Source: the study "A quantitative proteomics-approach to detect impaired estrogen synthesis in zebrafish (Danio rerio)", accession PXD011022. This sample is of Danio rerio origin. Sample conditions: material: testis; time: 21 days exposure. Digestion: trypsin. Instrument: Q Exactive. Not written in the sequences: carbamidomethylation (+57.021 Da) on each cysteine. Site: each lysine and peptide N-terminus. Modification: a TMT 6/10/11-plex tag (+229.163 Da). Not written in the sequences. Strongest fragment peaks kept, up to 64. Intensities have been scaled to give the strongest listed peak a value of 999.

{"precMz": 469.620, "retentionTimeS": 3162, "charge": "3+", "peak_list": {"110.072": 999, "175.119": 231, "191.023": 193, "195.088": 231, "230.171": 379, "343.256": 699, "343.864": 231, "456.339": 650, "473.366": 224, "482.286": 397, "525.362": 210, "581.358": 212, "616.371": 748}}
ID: ILCLPVHGIR, 99%
Explained intensity: 84%; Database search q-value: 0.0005; Protein: Inositol-1-monophosphatase (impa1, Q6DGB2); Protein positions: 182-191; Stretches of unproven order: L4-P5, H7-I9
Ions assigned: immonium H at 110.072; y1 at 175.119; internal HG at 195.088; intact tag at 230.171; b1 at 343.256; b2 at 456.339; y4 at 482.286; y5 at 581.358; b3 at 616.371